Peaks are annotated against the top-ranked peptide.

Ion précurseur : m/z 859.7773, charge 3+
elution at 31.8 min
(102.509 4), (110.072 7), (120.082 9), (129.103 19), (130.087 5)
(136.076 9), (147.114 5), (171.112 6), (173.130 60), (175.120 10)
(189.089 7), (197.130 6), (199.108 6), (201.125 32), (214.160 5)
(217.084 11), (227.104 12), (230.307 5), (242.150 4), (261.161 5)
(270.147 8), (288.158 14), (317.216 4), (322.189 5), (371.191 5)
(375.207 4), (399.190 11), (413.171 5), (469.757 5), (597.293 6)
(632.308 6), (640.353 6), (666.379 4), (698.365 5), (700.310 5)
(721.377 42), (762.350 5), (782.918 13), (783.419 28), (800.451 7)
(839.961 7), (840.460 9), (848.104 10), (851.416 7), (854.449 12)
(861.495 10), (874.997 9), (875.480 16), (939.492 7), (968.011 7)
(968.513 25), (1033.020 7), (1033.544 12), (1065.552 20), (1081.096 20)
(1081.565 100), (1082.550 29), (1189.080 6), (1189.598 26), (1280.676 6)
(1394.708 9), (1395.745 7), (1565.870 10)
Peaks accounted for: 175.120: y1 +R | 322.189: y2 +F | 800.451: y6 | 1065.552: y9 +GAH | 640.353: y11^2+ +TI | 1394.708: y12 +N(deam) | 782.918: y14^2+ +GI | 939.492: y17^2+ +EAL | 968.011: y18^2+ +G | 1189.080: y22^2+ | 201.125: b2 +TV | 288.158: b3 +S | 700.310: b7 | 783.419: y6-17 | 270.147: b3-18 | 399.190: b4-18 | 173.130: a2 | 242.150: int ALG | 371.191: int GEAL | 413.171: int EPEG | 597.293: int PEGEAL | 110.072: immonium H | 120.082: immonium F
ID: TVSEPEGEALGIN(deam)TIGAHHLEVFR
Probability: 0.85
Runners-up: none of these 0.15
Formula: C113H177N31O38 | Monoisotopic mass: 2576.2871 Da | Precursor error: +8.9 ppm | Backbone bonds with an ion: 11 of 23 | Source protein: UDP-N-acetylglucosamine pyrophosphorylase (C3Y92_20495, A0A4P6HQQ7) | Position in protein: 147-170 | Neutral mass: 2576.310 Da | Residues the ladder does not order: T1-V2, E4-E6, E8-L10, G11-I12, T14-I15, G16-H18, H19-V22

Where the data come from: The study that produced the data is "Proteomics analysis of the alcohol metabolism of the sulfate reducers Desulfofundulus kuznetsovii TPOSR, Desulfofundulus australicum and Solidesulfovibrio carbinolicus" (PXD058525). Recorded for this sample: material: cells; genotype: wild type; treatment: electron donor: methanol; dose: 20 mM; medium: sulfate basal medium with cobalt and vitamin B12; time: mid-exponential phase. Proteins were cut into peptides with trypsin. Mass spectrometer: Orbitrap Exploris 480. Fragmentation method: HCD.